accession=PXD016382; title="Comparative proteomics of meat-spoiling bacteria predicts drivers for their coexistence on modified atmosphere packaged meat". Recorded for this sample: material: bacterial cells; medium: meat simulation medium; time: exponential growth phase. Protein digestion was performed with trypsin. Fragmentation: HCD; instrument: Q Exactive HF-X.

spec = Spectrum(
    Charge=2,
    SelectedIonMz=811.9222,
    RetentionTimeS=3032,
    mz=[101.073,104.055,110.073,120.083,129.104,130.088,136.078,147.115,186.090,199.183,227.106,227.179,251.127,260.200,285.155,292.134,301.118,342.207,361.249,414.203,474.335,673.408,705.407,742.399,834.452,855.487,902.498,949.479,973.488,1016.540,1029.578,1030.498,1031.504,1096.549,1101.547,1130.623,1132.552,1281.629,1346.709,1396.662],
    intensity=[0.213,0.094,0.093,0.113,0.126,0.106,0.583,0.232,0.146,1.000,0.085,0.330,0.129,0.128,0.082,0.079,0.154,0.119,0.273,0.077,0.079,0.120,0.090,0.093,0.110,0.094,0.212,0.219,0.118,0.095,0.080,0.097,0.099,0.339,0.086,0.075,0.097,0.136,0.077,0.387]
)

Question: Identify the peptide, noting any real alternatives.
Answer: IIDGQFDEC(cam)AITLK
Probability correct: 0.99

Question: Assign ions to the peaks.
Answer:
immonium Q 101.073
immonium F 120.083
y1-H2O+ 129.104
y1-NH3+ 130.088
y1+ 147.115
internal-GQ 186.090
a2+ 199.183
b2+ 227.179
y2+ 260.200
internal-DGQ 301.118
b3+ 342.207
y3+ 361.249
internal-IDGQ 414.203
y4+ 474.335
y6+ 705.407
y7+ 834.452
y8+ 949.479
y9+ 1096.549
y11+ 1281.629
y12+ 1396.662
Another precursor seems to contribute: SLGAHYIISGGQTMNPSTEDILK (3+), giving b7+ 742.399, b8+ 855.487, y8+ 902.498, y9+ 1016.540